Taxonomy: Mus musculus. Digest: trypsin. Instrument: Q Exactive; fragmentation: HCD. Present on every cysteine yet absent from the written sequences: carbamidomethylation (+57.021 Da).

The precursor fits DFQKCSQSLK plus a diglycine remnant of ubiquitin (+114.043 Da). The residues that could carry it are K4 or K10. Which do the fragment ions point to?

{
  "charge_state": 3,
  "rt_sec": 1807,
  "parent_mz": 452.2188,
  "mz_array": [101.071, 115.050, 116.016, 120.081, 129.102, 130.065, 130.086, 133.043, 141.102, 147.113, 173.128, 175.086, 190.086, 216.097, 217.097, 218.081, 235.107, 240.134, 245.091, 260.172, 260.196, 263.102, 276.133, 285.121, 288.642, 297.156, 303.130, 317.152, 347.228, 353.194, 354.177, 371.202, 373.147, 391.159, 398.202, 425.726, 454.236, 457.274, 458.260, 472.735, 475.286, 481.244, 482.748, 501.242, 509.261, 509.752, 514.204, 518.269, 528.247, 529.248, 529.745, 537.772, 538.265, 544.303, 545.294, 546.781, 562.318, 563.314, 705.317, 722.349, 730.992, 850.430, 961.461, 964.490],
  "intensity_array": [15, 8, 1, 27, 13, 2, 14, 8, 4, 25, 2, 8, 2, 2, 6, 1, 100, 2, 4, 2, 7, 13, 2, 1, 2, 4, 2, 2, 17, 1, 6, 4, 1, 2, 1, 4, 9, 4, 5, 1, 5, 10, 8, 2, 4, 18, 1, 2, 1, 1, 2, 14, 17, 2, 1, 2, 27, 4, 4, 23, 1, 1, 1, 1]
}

The modification is located at K4, i.e. DFQK[GG]CSQSLK. Looking at y1 at 147.113, y5 at 562.318 and y6 at 722.349, the match is with K4, not with K10.

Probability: 99%
Peaks accounted for:
147.113 y1
260.196 y2
347.228 y3
475.286 y4
562.318 y5
722.349 y6
964.490 y7
482.748 y7++
546.781 y8++
263.102 b2
391.159 b3
317.152 b4++
129.102 y1-H2O
130.086 y1-NH3
457.274 y4-H2O
458.260 y4-NH3
544.303 y5-H2O
545.294 y5-NH3
705.317 y6-NH3
537.772 y8-H2O++
538.265 y8-NH3++
245.091 b2-H2O
373.147 b3-H2O
235.107 a2
216.097 internal SQ
276.133 internal FQ
285.121 internal SQS-H2O
303.130 internal SQS
371.202 internal QK[GG]
518.269 internal FQK[GG]
101.071 imm(Q)
120.081 imm(F)
133.043 imm(C(cam))